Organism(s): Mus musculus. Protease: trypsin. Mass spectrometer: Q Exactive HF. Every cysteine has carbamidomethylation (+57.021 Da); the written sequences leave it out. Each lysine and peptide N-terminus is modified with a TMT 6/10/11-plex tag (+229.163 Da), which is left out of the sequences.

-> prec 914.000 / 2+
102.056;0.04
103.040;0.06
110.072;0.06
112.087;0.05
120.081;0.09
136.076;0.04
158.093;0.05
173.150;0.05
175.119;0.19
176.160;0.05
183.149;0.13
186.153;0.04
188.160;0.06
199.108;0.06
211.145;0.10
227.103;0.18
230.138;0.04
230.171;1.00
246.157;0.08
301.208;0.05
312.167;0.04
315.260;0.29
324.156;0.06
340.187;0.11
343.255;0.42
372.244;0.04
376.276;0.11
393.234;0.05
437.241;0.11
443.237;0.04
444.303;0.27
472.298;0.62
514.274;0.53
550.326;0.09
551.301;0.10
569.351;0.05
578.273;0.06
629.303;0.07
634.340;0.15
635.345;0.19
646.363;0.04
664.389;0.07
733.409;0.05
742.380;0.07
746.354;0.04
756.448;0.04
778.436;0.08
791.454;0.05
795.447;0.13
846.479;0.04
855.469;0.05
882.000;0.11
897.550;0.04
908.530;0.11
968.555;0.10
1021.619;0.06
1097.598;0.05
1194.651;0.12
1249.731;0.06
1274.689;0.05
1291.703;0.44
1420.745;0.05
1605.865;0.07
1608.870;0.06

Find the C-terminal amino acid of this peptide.
R, that is, arginine.

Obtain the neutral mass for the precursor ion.
It comes to 1825.985 Da, via (m/z − 1.00728) × 2.

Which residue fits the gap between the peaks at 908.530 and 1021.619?
Subtraction gives 113.089, which matches the residue mass of leucine or isoleucine (L/I) (113.084).

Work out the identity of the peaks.
y1 +R 175.119, y2 +A 246.157, y5 +ANM[Oxidation] 578.273, b1 +L 343.255, b2 +E 472.298, b3 +P 569.351, b5 +PE 795.447, b6 +L 908.530, b7 +I 1021.619, b9 +LD 1249.731, y1-NH3 158.093, y4-CH4SO 443.237, y5-CH4SO 514.274, y6-CH4SO 629.303, y8-CH4SO 855.469, y9-CH4SO 968.555, y10-CH4SO 1097.598, y11-CH4SO 1194.651, y12-CH4SO 1291.703, y13-CH4SO 1420.745, a1 315.260, a2 444.303, prec-CH4SO^2+ 882.000, int(EPP) 324.156, int(PEL) 340.187, int(PPEL) 437.241, int(PPELI) 550.326, imm E 102.056, imm R-NH3 112.087, cleaved tag 230.171

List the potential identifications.
LEPPELILDANM[Oxidation]AR (prob. 99%)

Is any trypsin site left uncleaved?
No.

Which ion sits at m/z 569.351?
Peak at m/z 569.351, assigned b3: the first 3 residues (LEP), charge 1+.

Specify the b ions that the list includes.
b1, b2, b3, b5, b6, b7 and b9.

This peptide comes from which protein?
Titin (Ttn, A2ASS6), residues 19002 to 19015.